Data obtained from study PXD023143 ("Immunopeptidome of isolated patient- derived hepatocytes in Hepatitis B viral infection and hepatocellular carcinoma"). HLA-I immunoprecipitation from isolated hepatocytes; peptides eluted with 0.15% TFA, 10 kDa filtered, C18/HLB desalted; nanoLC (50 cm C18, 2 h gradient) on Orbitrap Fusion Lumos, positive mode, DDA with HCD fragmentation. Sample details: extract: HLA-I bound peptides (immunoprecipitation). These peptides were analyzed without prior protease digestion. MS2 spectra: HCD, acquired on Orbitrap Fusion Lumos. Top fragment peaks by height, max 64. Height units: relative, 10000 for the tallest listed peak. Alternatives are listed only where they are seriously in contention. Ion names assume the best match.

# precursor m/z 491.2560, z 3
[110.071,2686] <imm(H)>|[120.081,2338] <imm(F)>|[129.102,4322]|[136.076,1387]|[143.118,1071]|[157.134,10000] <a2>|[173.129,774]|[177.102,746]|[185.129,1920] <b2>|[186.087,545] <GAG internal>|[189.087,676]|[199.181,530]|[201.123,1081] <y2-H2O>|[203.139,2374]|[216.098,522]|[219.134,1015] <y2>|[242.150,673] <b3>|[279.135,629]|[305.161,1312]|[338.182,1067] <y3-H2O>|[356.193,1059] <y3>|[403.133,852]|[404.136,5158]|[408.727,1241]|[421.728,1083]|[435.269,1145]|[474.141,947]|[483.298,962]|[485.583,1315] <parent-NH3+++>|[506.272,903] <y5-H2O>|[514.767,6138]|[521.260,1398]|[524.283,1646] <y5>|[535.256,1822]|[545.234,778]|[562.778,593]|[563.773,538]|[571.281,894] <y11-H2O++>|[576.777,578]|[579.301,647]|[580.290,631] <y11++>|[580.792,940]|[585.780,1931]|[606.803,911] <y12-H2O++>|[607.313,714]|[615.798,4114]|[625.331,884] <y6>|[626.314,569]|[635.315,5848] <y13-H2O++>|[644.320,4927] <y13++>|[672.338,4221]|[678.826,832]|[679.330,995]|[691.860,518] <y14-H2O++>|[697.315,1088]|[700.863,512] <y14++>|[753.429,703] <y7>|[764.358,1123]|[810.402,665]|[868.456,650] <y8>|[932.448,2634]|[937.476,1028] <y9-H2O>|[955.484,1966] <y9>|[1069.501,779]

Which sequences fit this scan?
ALGAGFSDKTPAHTV, probability 0.99